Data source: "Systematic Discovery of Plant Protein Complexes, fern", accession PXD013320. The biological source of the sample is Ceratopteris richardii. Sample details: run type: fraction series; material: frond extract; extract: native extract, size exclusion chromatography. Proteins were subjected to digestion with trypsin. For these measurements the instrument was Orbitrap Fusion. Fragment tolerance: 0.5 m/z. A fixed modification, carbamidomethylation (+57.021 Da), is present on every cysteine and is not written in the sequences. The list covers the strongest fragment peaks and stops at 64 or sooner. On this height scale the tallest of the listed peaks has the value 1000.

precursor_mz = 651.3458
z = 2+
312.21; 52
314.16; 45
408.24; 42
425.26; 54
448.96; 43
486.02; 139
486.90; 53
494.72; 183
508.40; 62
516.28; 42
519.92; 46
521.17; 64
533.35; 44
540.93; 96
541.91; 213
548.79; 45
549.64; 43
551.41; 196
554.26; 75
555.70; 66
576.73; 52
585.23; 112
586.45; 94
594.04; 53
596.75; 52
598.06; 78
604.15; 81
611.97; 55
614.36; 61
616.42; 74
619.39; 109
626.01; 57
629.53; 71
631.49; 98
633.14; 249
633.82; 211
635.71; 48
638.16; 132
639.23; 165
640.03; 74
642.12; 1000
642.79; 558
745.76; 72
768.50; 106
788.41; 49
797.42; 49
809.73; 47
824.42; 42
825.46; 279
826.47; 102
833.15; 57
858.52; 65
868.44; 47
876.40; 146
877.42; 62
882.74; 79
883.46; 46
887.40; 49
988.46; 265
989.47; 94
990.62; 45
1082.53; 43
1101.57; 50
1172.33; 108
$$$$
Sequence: EAIYGLTELHR
Reliability: 99%
Modified residues: none | Chemical formula: C58H92N16O18 | Calculated mass: 1300.6776 Da | Mass error: -0.4 ppm | Cleavages seen: 7 of 10 | Protein match: Probable N-acetyl-gamma-glutamyl-phosphate reductase, chloroplastic (KP509_32G054000, A0A8T2QVD2) | Organism: Ceratopteris richardii | Precursor neutral mass: 1300.677 Da | Stretches of unproven order: E1-A2, L6-T7, H10-R11
Assigned peaks: 312.21: y2, 314.16: b3, 408.24: y3-NH3, 425.26: y3, 494.72: y8++, 516.28: b5-H2O, 551.41: y9++, 554.26: y4, 619.39: a6, 642.12: precursor-H2O++, 768.50: y6, 825.46: y7, 826.47: y7 M+1, 988.46: y8, 989.47: y8 M+1, 1101.57: y9